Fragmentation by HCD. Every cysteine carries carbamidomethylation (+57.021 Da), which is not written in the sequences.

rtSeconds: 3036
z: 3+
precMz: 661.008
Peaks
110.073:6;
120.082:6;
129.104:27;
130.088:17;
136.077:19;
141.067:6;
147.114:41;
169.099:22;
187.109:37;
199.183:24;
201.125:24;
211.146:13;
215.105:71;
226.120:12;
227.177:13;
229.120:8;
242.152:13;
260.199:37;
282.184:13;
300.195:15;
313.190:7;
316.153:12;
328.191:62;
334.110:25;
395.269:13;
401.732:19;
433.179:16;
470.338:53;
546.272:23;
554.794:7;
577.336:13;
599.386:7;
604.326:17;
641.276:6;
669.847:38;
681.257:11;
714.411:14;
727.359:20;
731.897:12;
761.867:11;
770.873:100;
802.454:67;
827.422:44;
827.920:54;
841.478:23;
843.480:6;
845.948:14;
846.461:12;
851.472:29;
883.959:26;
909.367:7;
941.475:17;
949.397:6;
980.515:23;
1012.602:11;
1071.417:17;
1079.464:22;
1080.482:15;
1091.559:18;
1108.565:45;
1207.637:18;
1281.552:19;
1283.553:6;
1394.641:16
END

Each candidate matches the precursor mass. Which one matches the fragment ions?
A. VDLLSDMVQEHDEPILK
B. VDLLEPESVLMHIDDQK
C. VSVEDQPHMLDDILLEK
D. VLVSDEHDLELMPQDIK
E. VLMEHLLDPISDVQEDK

VDLLSDMVQEHDEPILK, option A.

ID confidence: confident
Fragment assignments:
| m/z | ion |
|---|---|
| 110.073 | imm H |
| 129.104 | y1-H2O |
| 130.088 | y1-NH3 |
| 147.114 | y1 |
| 187.109 | a2 |
| 199.183 | internal-LL-CO |
| 201.125 | internal-LS |
| 211.146 | internal-PI |
| 215.105 | b2 |
| 227.177 | internal-LL |
| 229.120 | internal-DL |
| 260.199 | y2 |
| 300.195 | y5^2+ |
| 316.153 | internal-LSD |
| 328.191 | b3 |
| 334.110 | internal-SDM |
| 433.179 | internal-SDMV |
| 470.338 | y4 |
| 546.272 | y9-NH3^2+ |
| 554.794 | y9^2+ |
| 599.386 | y5 |
| 604.326 | y10^2+ |
| 669.847 | y11^2+ |
| 714.411 | y6 |
| 727.359 | y12^2+ |
| 761.867 | y13-H2O^2+ |
| 770.873 | y13^2+ |
| 827.422 | y14^2+ |
| 827.920 | y14^2+ iso1 |
| 851.472 | y7 |
| 883.959 | y15^2+ |
| 941.475 | y16^2+ |
| 980.515 | y8 |
| 1108.565 | y9 |
| 1207.637 | y10 |